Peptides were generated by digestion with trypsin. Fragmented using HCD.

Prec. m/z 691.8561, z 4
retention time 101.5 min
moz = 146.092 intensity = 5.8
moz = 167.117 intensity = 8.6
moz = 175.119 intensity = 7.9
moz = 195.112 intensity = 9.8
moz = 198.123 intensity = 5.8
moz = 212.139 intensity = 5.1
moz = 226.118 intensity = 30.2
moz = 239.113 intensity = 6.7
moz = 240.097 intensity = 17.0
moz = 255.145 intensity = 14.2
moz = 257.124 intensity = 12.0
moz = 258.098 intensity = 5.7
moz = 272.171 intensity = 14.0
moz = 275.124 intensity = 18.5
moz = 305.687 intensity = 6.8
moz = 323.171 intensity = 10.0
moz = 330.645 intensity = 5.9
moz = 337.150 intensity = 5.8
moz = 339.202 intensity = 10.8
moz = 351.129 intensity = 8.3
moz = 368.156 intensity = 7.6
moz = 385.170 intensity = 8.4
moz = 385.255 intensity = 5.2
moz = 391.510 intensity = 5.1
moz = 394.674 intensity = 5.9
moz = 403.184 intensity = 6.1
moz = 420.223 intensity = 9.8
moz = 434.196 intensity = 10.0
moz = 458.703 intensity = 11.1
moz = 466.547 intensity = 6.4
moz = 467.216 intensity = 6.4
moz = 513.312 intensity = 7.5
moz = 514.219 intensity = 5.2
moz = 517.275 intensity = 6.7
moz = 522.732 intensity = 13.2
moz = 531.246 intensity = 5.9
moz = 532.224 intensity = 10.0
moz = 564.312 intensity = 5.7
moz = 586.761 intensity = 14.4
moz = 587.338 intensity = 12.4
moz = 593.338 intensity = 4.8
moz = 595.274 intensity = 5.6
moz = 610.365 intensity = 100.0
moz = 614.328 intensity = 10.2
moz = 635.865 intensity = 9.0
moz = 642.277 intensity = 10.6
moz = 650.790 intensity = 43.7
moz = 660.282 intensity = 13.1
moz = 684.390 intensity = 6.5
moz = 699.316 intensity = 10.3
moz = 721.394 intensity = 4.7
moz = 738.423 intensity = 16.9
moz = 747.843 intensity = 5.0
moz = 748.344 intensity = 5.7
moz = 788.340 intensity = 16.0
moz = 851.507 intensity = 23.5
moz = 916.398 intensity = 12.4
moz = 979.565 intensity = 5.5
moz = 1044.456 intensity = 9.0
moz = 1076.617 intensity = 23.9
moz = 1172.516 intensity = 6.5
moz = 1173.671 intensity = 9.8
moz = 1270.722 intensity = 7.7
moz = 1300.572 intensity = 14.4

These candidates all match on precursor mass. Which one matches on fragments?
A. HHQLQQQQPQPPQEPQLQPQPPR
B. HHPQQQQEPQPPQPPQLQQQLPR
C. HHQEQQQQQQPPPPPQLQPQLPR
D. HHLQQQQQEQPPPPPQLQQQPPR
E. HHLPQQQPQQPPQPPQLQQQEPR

The answer is C.

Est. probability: 0.99
Peak identities: {"175.119": "y1", "272.171": "y2", "385.255": "y3", "513.312": "y4", "610.365": "y5", "305.687": "y5²⁺", "738.423": "y6", "851.507": "y7", "979.565": "y8", "1076.617": "y9", "1173.671": "y10", "587.338": "y10²⁺", "1270.722": "y11", "635.865": "y11²⁺", "684.390": "y12²⁺", "275.124": "b2", "403.184": "b3", "532.224": "b4", "660.282": "b5", "330.645": "b5²⁺", "788.340": "b6", "394.674": "b6²⁺", "916.398": "b7", "458.703": "b7²⁺", "1044.456": "b8", "522.732": "b8²⁺", "1172.516": "b9", "586.761": "b9²⁺", "391.510": "b9³⁺", "1300.572": "b10", "650.790": "b10²⁺", "434.196": "b10³⁺", "699.316": "b11²⁺", "466.547": "b11³⁺", "747.843": "b12²⁺", "531.246": "b13³⁺", "255.145": "y2-NH3", "593.338": "y5-NH3", "721.394": "y6-NH3", "385.170": "b3-H2O", "514.219": "b4-H2O", "642.277": "b5-H2O", "167.117": "int(PP-CO)", "195.112": "int(PP)", "198.123": "int(QP-CO)", "226.118": "int(QP)", "257.124": "int(QQ)", "323.171": "int(QPP)", "339.202": "int(PQL)", "420.223": "int(QPPP)", "517.275": "int(PPPPQ)", "564.312": "int(PPQLQ)", "614.328": "int(PPPPPQ)", "748.344": "b12²⁺ isotope"}